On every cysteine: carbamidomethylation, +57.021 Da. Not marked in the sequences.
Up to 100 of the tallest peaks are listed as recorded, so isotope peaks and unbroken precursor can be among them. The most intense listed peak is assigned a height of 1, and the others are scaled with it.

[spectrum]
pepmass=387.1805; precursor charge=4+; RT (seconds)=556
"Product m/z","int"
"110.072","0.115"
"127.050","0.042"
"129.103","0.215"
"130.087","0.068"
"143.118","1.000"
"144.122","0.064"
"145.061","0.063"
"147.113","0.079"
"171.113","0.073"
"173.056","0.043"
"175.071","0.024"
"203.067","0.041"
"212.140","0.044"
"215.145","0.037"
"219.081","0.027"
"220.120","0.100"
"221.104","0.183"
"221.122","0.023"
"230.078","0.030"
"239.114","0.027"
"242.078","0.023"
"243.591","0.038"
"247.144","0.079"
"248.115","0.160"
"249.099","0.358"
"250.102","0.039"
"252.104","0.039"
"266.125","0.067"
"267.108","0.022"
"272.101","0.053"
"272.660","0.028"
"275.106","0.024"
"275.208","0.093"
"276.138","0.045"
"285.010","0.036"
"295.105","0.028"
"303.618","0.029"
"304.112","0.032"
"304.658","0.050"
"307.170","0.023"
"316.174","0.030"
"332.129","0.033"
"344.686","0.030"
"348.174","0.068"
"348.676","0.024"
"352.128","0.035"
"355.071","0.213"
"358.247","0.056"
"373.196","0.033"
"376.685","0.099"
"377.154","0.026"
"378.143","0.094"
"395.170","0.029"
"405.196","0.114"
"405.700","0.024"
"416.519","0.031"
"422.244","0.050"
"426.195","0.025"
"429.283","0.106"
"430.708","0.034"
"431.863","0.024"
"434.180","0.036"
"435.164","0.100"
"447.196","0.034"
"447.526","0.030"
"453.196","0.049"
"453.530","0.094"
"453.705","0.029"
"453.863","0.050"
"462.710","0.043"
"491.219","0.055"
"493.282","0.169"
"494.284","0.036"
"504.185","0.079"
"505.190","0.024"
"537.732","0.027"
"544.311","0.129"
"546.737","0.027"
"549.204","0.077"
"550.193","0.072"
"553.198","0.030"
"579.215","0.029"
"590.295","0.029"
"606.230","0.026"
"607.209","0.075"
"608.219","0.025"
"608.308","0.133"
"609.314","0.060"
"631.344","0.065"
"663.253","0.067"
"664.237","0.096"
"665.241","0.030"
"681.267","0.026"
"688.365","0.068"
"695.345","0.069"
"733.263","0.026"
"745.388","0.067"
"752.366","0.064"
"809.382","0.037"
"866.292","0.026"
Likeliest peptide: GIQHEGN[Deamidated]GGSDAM[Oxidation]KK
P(correct): 99%
Modifications: deamidation on N7 and oxidation on M13
Chemical formula: C61H100N20O25S
Calculated mass: 1544.6889 Da
Precursor error: +2.6 ppm
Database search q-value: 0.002
Peak assignments: 147.113 is y1 +K, 275.208 is y2 +K, 422.244 is y3 +M[Oxidation], 493.282 is y4 +A, 247.144 is y4^2, 608.308 is y5 +D, 304.658 is y5^2, 695.345 is y6 +S, 348.174 is y6^2, 752.366 is y7 +G, 376.685 is y7^2, 809.382 is y8 +G, 405.196 is y8^2, 462.710 is y9^2 +N[Deamidated], 491.219 is y10^2 +G, 416.519 is y12^3 +HE, 171.113 is b2 +GI, 129.103 is y1-H2O, 130.087 is y1-NH3, 358.247 is y3-CH4SO, 429.283 is y4-CH4SO, 215.145 is y4-CH4SO^2, 544.311 is y5-CH4SO, 590.295 is y5-H2O, 272.660 is y5-CH4SO^2, 631.344 is y6-CH4SO, 316.174 is y6-CH4SO^2, 688.365 is y7-CH4SO, 344.686 is y7-CH4SO^2, 745.388 is y8-CH4SO, 373.196 is y8-CH4SO^2, 430.708 is y9-CH4SO^2, 453.705 is y9-H2O^2, 546.737 is y11-H2O^2, 143.118 is a2, 230.078 is int(GN[Deamidated]G), 377.154 is int(QHE-H2O), 395.170 is int(QHE), 110.072 is imm H, 144.122 is a2 13C, 348.676 is y6^2 13C, 405.700 is y8^2 13C, 494.284 is y4 13C, 609.314 is y5 13C

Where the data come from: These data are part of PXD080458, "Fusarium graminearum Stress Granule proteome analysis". Sampled organism(s): Fusarium graminearum. Experimental condition: extract: stress granule-enriched fraction. Protein digestion was performed with trypsin. Instrument | Q Exactive.